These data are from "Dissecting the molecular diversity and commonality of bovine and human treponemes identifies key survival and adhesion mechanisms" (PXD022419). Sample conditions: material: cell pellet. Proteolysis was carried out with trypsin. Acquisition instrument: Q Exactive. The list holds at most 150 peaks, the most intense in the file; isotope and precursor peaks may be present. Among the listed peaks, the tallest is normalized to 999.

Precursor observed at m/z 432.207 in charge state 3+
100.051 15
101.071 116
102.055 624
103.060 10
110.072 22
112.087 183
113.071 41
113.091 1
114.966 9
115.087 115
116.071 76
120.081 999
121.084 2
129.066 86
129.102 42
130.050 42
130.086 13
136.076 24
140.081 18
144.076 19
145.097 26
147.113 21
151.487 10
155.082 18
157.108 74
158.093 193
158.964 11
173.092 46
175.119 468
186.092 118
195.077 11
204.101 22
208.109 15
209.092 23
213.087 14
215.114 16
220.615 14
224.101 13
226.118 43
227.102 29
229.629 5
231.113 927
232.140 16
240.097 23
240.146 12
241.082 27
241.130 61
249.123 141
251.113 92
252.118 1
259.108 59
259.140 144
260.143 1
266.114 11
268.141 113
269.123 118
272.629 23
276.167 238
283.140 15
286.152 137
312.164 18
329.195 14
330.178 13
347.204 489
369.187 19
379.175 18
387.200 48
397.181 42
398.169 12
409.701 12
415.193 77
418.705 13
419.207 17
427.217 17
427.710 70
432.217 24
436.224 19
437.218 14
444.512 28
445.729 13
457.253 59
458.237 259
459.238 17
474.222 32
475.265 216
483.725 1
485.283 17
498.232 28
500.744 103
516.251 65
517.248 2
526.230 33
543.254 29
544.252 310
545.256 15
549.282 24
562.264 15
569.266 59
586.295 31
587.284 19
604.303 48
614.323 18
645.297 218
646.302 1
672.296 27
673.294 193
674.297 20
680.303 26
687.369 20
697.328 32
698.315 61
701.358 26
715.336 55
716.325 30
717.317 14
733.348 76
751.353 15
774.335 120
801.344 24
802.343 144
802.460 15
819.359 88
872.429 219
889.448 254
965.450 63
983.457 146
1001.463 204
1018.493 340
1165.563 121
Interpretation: EFEREEQATR
ID confidence: near certain, 99%
Alternatives: none
Molecular formula: C53H83N17O21; Monoisotopic mass: 1293.5949 Da; Bonds covered: 9 of 9; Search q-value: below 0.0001; Neutral mass: 1293.599 Da; Order taken from the database: none
Fragment annotation: y1 at 175.119, y2 at 276.167, y3 at 347.204, y4 at 475.265, y5 at 604.303, y6 at 733.348, y7 at 889.448, y8 at 1018.493, y9 at 1165.563, b4 at 562.264, y1-H2O at 157.108, y1-NH3 at 158.093, y2-NH3 at 259.140, y3-H2O at 329.195, y3-NH3 at 330.178, y4-H2O at 457.253, y4-NH3 at 458.237, y5-H2O at 586.295, y5-NH3 at 587.284, y6-H2O at 715.336, y6-NH3 at 716.325, y7-NH3 at 872.429, y7-H2O²⁺ at 436.224, y8-NH3 at 1001.463, y8-H2O²⁺ at 500.744, b2-H2O at 259.108, b4-H2O at 544.252, b4-H2O²⁺ at 272.629, b5-H2O at 673.294, b6-H2O at 802.343, a1 at 102.055, a2 at 249.123, AT-CO internal at 145.097, AT-H2O internal at 155.082, AT internal at 173.092, ER-H2O internal at 268.141, ER internal at 286.152, ERE-H2O internal at 397.181, ERE internal at 415.193, REEQ internal at 543.254, immonium Q at 101.071, immonium R-NH3 at 112.087, immonium F at 120.081, a1 isotope at 103.060, immonium R-NH3 isotope at 113.091, immonium F isotope at 121.084, y2-NH3 isotope at 260.143, y4-NH3 isotope at 459.238, b4-H2O isotope at 545.256, b5-H2O isotope at 674.297